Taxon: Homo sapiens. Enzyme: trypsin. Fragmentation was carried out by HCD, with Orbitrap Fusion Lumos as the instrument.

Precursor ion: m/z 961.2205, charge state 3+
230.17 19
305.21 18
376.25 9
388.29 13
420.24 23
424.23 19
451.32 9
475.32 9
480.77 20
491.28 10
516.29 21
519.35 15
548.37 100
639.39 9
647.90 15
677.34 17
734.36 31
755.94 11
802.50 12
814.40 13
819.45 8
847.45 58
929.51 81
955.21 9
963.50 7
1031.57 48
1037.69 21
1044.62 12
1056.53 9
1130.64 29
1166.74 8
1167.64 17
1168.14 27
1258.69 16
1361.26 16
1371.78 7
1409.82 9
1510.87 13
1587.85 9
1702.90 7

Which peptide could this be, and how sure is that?
[+304.2071]-DAGEGLLAVQITDQEGK[+304.2071]PK[+304.2071] - near certain, 99%

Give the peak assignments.
tag ion = 305.21, b1 = 420.24, y1 = 451.32, b2 = 491.28, y4²⁺ = 519.35, y2 = 548.37, y6-NH3²⁺ = 639.39, y6²⁺ = 647.90, b4 = 677.34, b5 = 734.36, y8²⁺ = 755.94, a6 = 819.45, b6 = 847.45, p-H2O³⁺ = 955.21, b8 = 1031.57, y4 = 1037.69, b9 = 1130.64, y5 = 1166.74, b17²⁺ = 1167.64, b17²⁺ iso1 = 1168.14, b10 = 1258.69, b11 = 1371.78, y7 = 1409.82, y8 = 1510.87, b13 = 1587.85

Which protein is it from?
Filamin-B (FLNB, O75369), residues 1546 to 1564.

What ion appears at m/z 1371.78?
Ion b11 is the peak at m/z 1371.78: the first 11 residues (DAGEGLLAVQI), charge 1+.

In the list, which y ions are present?
y1, y2, y4, y5, y6, y7 and y8.